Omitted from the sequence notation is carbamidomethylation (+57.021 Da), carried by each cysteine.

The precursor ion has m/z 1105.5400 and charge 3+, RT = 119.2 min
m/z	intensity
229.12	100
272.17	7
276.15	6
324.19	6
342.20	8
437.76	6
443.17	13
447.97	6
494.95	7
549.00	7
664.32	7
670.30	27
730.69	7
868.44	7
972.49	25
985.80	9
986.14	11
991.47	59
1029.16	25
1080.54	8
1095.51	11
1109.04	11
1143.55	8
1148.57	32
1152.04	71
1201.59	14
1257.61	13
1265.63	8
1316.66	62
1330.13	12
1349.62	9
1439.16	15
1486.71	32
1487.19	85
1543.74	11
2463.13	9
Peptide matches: {"VELPSEEQVSGSQGPSEEKPAPLATEVFDEK via the M+1 peak": "90%"}
Mods: none | Molecular formula: C143H225N35O55 | Calculated monoisotopic mass: 3312.5885 Da | Bond coverage: 10 of 30 | Neutral mass: 3313.598 Da (M+1 peak)
Ions assigned:
  229.12 b2+
  276.15 y2+
  324.19 b3-H2O+
  342.20 b3+
  443.17 internal PSEE
  670.30 internal PSEEQV
  972.49 y18++
  991.47 y28+++
  1029.16 y29+++
  1080.54 b10-H2O+
  1143.55 y22-NH3++
  1148.57 y10+
  1152.04 y22++
  1201.59 y23++
  1265.63 y24++
  1316.66 y12+
  1330.13 y25++
  1486.71 y28++

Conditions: The biological source of the sample is Homo sapiens. The sample: material: cultured cells; medium: RPMI 1640 with 10% fetal calf serum. The protein sample was treated with trypsin for digestion. MS/MS fragmentation: HCD.